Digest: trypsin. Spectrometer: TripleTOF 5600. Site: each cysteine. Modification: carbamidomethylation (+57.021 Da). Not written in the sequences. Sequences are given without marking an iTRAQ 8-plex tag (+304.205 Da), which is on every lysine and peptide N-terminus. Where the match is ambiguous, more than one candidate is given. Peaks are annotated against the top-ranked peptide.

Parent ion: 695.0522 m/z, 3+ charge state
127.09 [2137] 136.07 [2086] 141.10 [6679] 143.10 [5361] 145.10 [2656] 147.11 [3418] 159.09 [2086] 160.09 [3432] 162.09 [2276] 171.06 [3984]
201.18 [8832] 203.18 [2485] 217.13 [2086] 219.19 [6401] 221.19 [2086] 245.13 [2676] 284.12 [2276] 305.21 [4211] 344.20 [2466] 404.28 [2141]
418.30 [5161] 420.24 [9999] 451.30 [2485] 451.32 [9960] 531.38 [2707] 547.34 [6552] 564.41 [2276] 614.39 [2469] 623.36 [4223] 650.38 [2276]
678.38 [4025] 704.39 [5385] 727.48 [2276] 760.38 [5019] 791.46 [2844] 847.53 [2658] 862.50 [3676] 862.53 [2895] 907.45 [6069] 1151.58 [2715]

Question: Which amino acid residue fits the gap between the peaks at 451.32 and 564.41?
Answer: Gap 113.09: leucine or isoleucine (L/I), residue mass 113.08.

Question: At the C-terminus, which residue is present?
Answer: Residue: lysine (K).

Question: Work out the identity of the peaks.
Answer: 451.32 y1 +K, 564.41 y2 +L, 418.30 b1 +L, 547.34 b2 +E, 678.38 b3 +M, 791.46 b4 +I, 862.50 b5 +A, 760.38 y11-NH3^2, 650.38 a3, 284.12 internal PAD, 305.21 cleaved tag

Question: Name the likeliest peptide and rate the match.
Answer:
1. LEMIAMENPADLK (prob. 0.99)

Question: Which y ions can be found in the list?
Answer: y1 and y2.

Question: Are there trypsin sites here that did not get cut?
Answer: Zero.

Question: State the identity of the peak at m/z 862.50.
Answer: The peak at m/z 862.50 is b5: the first 5 residues (LEMIA), charge 1+.

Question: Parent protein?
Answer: Ubiquitin-protein ligase E3A (Ube3a, O08759), residues 535 to 547.